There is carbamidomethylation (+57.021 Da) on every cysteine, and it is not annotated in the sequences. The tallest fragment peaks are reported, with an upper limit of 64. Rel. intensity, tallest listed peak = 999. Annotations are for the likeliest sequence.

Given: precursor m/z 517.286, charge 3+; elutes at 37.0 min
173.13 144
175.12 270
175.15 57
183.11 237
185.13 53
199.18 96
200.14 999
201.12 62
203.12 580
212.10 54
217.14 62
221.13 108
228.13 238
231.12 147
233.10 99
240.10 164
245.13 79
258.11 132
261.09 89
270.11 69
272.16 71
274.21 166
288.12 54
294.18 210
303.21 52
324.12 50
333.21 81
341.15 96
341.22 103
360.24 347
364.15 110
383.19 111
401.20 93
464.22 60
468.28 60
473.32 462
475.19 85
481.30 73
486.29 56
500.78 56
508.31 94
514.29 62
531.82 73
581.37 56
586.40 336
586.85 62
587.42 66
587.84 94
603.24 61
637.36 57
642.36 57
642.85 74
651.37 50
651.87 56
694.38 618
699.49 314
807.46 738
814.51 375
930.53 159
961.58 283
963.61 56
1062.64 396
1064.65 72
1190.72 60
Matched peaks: [(175.12, "y1"), (203.12, "a2"), (231.12, "b2"), (303.21, "y2"), (360.24, "y3"), (364.15, "int(TFD)"), (473.32, "y4"), (481.30, "y8²⁺"), (531.82, "y9²⁺"), (586.40, "y5"), (586.85, "y10-H2O²⁺"), (651.37, "y11-H2O²⁺"), (651.87, "y11-NH3²⁺"), (699.49, "y6"), (814.51, "y7"), (961.58, "y8"), (1062.64, "y9")]
Potential peptides:
* VMEQTFDLLIGKR (0.99)
Theoretical neutral mass: 1548.8334 Da
Cleavages seen: 10 of 12
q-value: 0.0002
Observed mass: 1548.836 Da
Residues the ladder does not order: V1-M2, E3-Q4
Probable second peptide in the scan: NLLGETIFK, charge 2, m/z 517.80; its peaks: b2 228.13, y2 294.18, b3 341.22, y4 508.31, y6 694.38, y7 807.46

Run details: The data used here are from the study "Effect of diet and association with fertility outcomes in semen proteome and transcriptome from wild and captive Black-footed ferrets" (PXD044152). Species of origin: Mustela nigripes. Semen pellets lysed in RIPA buffer with protease/phosphatase inhibitors; S-Trap tryptic digestion; C18 nanoLC (60 min) on Orbitrap Exploris 480, data-dependent top-30 HCD acquisition; label-free quantification with MSFragger/IonQuant. The sample: material: semen (pooled by diet group); method: C18 nanoLC 60 min, Orbitrap Exploris 480, data-dependent acquisition. Proteolysis was carried out with trypsin.